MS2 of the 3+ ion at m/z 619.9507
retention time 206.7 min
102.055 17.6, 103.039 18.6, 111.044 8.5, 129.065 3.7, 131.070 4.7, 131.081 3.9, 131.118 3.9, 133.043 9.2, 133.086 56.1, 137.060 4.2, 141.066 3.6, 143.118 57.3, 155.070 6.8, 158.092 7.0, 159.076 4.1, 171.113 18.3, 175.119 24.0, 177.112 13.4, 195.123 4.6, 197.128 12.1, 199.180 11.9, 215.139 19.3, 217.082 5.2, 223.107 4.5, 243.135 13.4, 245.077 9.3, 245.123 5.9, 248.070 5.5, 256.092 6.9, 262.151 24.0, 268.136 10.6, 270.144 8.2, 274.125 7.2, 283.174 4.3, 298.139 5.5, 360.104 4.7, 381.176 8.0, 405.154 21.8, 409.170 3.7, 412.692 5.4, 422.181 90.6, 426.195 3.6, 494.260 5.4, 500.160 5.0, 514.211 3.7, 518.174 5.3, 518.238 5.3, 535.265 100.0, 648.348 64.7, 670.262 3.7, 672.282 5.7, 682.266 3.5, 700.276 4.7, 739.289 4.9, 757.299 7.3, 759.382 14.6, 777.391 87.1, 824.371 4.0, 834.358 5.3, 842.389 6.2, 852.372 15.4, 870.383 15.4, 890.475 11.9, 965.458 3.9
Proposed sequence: GLGTDEDS[Phospho]LIEIIC[Carbamidomethyl]SR
Estimated probability: 0.65
Other possibilities: GLGT[Phospho]DEDSLIEIIC[Carbamidomethyl]SR - 0.30
The fragments leave the site open.
Measured neutral mass: 1856.830 Da
Assignments (top candidate):
102.055 17.6 <E immonium>, 103.039 18.6 <n/a>, 111.044 8.5 <n/a>, 129.065 3.7 <n/a>, 131.070 4.7 <n/a>, 131.081 3.9 <internal GT-CO>, 131.118 3.9 <n/a>, 133.043 9.2 <C(cam) immonium>, 133.086 56.1 <n/a>, 137.060 4.2 <n/a>, 141.066 3.6 <internal GT-H2O>, 143.118 57.3 <a(2)>, 155.070 6.8 <n/a>, 158.092 7.0 <y(1)-NH3>, 159.076 4.1 <internal GT>, 171.113 18.3 <b(2)>, 175.119 24.0 <y(1)>, 177.112 13.4 <n/a>, 195.123 4.6 <n/a>, 197.128 12.1 <n/a>, 199.180 11.9 <n/a>, 215.139 19.3 <internal IE-CO>, 217.082 5.2 <internal TD>, 223.107 4.5 <n/a>, 243.135 13.4 <internal IE>, 245.077 9.3 <internal DE>, 245.123 5.9 <y(2)-NH3>, 248.070 5.5 <internal C[Carbamidomethyl]S>, 256.092 6.9 <n/a>, 262.151 24.0 <y(2)>, 268.136 10.6 <y(4)(2+)>, 270.144 8.2 <n/a>, 274.125 7.2 <n/a>, 283.174 4.3 <n/a>, 298.139 5.5 <n/a>, 360.104 4.7 <internal DED>, 381.176 8.0 <n/a>, 405.154 21.8 <y(3)-NH3>, 409.170 3.7 <n/a>, 412.692 5.4 <n/a>, 422.181 90.6 <y(3)>, 426.195 3.6 <b(5)-H2O>, 494.260 5.4 <n/a>, 500.160 5.0 <n/a>, 514.211 3.7 <n/a>, 518.174 5.3 <n/a>, 518.238 5.3 <y(4)-NH3>, 535.265 100.0 <y(4)>, 648.348 64.7 <y(5)>, 670.262 3.7 <b(7)-H2O>, 672.282 5.7 <n/a>, 682.266 3.5 <n/a>, 700.276 4.7 <n/a>, 739.289 4.9 <n/a>, 757.299 7.3 <b(8)-H3PO4>, 759.382 14.6 <y(6)-H2O>, 777.391 87.1 <y(6)>, 824.371 4.0 <n/a>, 834.358 5.3 <n/a>, 842.389 6.2 <n/a>, 852.372 15.4 <n/a>, 870.383 15.4 <b(9)-H3PO4>, 890.475 11.9 <y(7)>, 965.458 3.9 <n/a>

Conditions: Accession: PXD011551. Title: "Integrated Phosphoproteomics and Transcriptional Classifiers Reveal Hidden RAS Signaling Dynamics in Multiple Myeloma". The sample was sourced from Homo sapiens. The sample: health: multiple myeloma; strain: AMO-1; extract: phosphopeptide enrichment (Fe3+-IMAC). Enzyme used for proteolysis: trypsin. Precursors were fragmented using HCD; instrument: Q Exactive Plus.